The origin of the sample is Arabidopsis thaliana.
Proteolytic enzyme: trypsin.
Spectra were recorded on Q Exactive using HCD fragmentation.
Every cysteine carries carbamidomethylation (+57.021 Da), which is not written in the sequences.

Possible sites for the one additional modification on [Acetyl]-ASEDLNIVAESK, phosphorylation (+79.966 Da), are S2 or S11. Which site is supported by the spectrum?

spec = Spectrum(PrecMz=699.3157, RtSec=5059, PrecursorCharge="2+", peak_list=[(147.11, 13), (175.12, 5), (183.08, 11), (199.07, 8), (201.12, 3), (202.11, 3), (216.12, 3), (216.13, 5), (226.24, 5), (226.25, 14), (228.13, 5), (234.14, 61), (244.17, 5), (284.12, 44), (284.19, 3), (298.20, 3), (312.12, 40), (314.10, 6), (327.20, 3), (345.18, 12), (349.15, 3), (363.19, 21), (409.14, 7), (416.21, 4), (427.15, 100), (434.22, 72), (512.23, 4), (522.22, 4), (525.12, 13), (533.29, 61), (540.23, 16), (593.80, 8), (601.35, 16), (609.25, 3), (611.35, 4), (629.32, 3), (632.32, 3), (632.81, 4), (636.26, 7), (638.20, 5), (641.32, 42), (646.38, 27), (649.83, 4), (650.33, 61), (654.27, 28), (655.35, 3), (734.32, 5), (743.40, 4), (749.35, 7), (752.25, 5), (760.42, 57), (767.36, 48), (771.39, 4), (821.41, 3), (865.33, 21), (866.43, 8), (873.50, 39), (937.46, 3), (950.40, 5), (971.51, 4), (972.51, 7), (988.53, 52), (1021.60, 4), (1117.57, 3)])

The position is S2, as in [Acetyl]-AS[Phospho]EDLNIVAESK. S2 accounts for y2 at 234.14, y4 at 434.22 and y5 at 533.29, which S11 cannot do.

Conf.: 99%
Annotation: 147.11 y1; 234.14 y2; 363.19 y3; 434.22 y4; 533.29 y5; 646.38 y6; 760.42 y7; 873.50 y8; 988.53 y9; 1117.57 y10; 525.12 b4; 752.25 b6; 865.33 b7; 216.13 y2-H2O; 345.18 y3-H2O; 416.21 y4-H2O; 743.40 y7-NH3; 971.51 y9-NH3; 593.80 y11-H3PO4(2+); 183.08 b2-H3PO4; 312.12 b3-H3PO4; 427.15 b4-H3PO4; 540.23 b5-H3PO4; 654.27 b6-H3PO4; 767.36 b7-H3PO4; 866.43 b8-H3PO4; 937.46 b9-H3PO4; 650.33 precursor-H3PO4(2+); 228.13 internal-LN; 327.20 internal-NIV